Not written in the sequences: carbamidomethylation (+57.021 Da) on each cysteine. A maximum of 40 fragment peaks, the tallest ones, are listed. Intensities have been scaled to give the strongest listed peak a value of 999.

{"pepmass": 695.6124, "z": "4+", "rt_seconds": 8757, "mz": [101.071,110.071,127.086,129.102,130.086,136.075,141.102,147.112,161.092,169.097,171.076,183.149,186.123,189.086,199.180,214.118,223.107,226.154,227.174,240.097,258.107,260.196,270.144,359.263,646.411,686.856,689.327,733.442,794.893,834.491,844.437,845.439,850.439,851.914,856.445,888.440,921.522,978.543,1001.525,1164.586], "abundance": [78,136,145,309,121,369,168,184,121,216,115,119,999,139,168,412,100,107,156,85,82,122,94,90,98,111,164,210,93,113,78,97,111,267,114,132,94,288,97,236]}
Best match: NVTSYDEKPKPITDNVGSTSSTVVIK
Chance of being right: 90%
Modifications: none | Molecular formula: C120H199N31O44 | Calculated mass: 2778.4287 Da | Precursor mass error: -3.0 ppm | Share of listed intensity explained: 63% | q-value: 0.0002 | Order not shown by the fragments: N1-V2, T3-I12, T13-D14, S21-V23
Ions assigned:
129.102 → y1-H2O
130.086 → y1-NH3
136.075 → Imm-Y
147.112 → y1
161.092 → TS-CO internal
171.076 → TS-H2O internal
186.123 → a2
189.086 → TS internal
214.118 → b2
226.154 → KP internal
260.196 → y2
359.263 → y3
646.411 → y6
686.856 → b12++
733.442 → y7
794.893 → b14++
834.491 → y8
851.914 → b15++
921.522 → y9
978.543 → y10

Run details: The sample comes from Brugia malayi. The sample: material: whole worms; time: adult male; treatment: PNGase F deglycosylation in 18O water; extract: total tryptic peptides (no enrichment). For digestion, trypsin was used. Which instrument? Q Exactive.